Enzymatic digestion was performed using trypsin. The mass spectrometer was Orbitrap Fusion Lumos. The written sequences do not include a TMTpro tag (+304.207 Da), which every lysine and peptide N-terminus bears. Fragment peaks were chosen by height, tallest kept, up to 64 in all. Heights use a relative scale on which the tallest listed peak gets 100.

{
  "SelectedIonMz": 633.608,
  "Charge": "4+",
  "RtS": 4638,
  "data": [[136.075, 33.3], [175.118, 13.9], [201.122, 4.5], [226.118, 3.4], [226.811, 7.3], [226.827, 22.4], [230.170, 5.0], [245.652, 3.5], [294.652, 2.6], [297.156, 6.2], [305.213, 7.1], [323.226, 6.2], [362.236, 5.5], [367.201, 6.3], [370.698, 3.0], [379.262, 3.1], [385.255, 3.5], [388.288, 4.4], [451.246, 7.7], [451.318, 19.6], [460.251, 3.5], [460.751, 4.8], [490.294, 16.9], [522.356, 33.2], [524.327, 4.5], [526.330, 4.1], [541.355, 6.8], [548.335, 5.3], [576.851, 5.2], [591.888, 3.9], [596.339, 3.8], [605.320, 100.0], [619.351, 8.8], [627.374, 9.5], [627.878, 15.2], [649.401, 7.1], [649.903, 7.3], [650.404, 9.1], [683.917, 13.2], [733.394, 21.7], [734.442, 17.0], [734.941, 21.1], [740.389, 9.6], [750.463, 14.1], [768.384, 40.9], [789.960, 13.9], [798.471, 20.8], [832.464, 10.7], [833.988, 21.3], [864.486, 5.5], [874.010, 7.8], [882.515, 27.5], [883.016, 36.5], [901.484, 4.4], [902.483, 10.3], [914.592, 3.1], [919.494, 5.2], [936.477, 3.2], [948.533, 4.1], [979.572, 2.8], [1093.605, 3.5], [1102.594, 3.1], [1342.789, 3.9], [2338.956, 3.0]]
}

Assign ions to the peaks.
175.118: y1
541.355: y4
914.592: y7
526.330: y8++
576.851: y9++
627.374: y10++
683.917: y11++
734.442: y12++
798.471: y13++
833.988: y14++
882.515: y15++
362.236: b1
490.294: b2
605.320: b3
768.384: b4
936.477: b6
524.327: y4-NH3
789.960: y13-NH3++
874.010: y15-NH3++
740.389: a4
297.156: int PAQ
136.075: imm(Y)
305.213: intact tag
734.941: y12++ M+1
883.016: y15++ M+1

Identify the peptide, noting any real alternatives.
{"GQDYPAQTLTTHLFIPLRR": 0.99}
Probable co-eluting peptide: WQGGVSLSLDKDIAK (4+, m/z 633.13): y1 451.318, y2 522.356, b2 619.351, b4 733.394, y4 750.463, b5 832.464, b6 919.494